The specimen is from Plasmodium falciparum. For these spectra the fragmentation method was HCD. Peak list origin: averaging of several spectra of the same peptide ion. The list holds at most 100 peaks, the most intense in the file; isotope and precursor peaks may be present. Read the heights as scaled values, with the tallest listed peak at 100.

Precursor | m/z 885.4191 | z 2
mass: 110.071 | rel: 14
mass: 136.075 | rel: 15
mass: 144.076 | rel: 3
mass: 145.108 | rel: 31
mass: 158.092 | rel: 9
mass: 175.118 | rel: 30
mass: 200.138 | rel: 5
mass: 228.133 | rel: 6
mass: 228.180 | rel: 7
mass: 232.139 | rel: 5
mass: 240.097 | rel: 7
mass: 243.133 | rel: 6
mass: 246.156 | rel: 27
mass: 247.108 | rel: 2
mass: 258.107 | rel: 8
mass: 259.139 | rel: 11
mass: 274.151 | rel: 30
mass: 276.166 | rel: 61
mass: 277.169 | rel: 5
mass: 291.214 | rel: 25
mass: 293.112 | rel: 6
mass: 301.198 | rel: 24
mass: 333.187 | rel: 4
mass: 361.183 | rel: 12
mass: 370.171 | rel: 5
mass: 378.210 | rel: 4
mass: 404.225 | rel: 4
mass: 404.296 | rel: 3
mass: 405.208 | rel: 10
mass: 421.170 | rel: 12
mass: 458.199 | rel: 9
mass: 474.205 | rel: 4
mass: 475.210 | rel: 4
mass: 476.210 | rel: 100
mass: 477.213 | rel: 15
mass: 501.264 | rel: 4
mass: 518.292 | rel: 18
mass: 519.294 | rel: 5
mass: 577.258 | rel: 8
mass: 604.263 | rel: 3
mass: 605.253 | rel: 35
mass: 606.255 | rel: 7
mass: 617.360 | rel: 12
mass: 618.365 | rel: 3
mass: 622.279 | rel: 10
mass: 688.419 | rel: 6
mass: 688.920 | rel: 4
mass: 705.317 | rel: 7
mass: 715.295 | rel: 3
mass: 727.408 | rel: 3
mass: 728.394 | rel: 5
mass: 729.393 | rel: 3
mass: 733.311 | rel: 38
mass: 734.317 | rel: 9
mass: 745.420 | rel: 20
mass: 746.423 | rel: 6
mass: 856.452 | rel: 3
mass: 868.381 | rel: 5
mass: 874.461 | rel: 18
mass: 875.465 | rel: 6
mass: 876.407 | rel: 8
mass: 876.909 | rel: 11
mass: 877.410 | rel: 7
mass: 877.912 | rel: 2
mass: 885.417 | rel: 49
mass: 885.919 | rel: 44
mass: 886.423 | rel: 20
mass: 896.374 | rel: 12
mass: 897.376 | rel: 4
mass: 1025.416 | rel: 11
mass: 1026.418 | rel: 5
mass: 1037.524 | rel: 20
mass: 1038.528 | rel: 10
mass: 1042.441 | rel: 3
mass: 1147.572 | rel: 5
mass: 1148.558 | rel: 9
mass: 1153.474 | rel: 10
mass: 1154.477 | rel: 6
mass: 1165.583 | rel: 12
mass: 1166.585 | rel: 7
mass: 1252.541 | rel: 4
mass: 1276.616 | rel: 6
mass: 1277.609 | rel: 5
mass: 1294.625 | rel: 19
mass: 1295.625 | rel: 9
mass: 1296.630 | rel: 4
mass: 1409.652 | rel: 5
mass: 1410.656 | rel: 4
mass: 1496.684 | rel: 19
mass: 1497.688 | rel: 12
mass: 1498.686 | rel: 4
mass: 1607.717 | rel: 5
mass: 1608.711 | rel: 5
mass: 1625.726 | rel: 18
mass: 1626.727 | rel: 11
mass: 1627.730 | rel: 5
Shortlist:
* (itraq4)-ESDEQYEQVLETR, near certain
Modifications: an iTRAQ 4-plex tag on the N-terminus; Molecular formula: C71[13C]3H116N19[15N]O30; Share of listed intensity explained: 85%; Order not fixed by the main ion series: none
Matched peaks: 136.075 -> Y immonium | 145.108 -> tag ion | 158.092 -> y1-NH3 | 175.118 -> y1 | 200.138 -> internal QV-CO | 228.133 -> internal QV | 240.097 -> internal EQ-H2O | 243.133 -> internal LE | 246.156 -> a1 | 258.107 -> internal EQ | 259.139 -> y2-NH3 | 274.151 -> b1 | 276.166 -> y2 | 277.169 -> y2+i | 293.112 -> internal YE | 333.187 -> a2 | 361.183 -> b2 | 405.208 -> y3 | 421.170 -> internal EQY | 458.199 -> b3-H2O | 476.210 -> b3 | 477.213 -> b3+i | 501.264 -> y4-NH3 | 518.292 -> y4 | 519.294 -> y4+i | 577.258 -> a4 | 605.253 -> b4 | 606.255 -> b4+i | 617.360 -> y5 | 618.365 -> y5+i | 705.317 -> a5 | 715.295 -> b5-H2O | 727.408 -> y6-H2O | 728.394 -> y6-NH3 | 729.393 -> y6-NH3+i | 733.311 -> b5 | 734.317 -> b5+i | 745.420 -> y6 | 746.423 -> y6+i | 856.452 -> y7-H2O | 868.381 -> a6 | 874.461 -> y7 | 875.465 -> y7+i | 876.407 -> p-H2O^2 | 876.909 -> p-NH3^2 | 877.410 -> p-NH3^2+i | 877.912 -> p-NH3^2+2i | 885.417 -> p^2 | 885.919 -> p^2+i | 886.423 -> p^2+2i | 896.374 -> b6 | 897.376 -> b6+i | 1025.416 -> b7 | 1026.418 -> b7+i | 1037.524 -> y8 | 1038.528 -> y8+i | 1147.572 -> y9-H2O | 1148.558 -> y9-NH3 | 1153.474 -> b8 | 1154.477 -> b8+i | 1165.583 -> y9 | 1166.585 -> y9+i | 1252.541 -> b9 | 1276.616 -> y10-H2O | 1277.609 -> y10-H2O+i | 1294.625 -> y10 | 1295.625 -> y10+i | 1296.630 -> y10+2i | 1409.652 -> y11 | 1410.656 -> y11+i | 1496.684 -> y12 | 1497.688 -> y12+i | 1498.686 -> y12+2i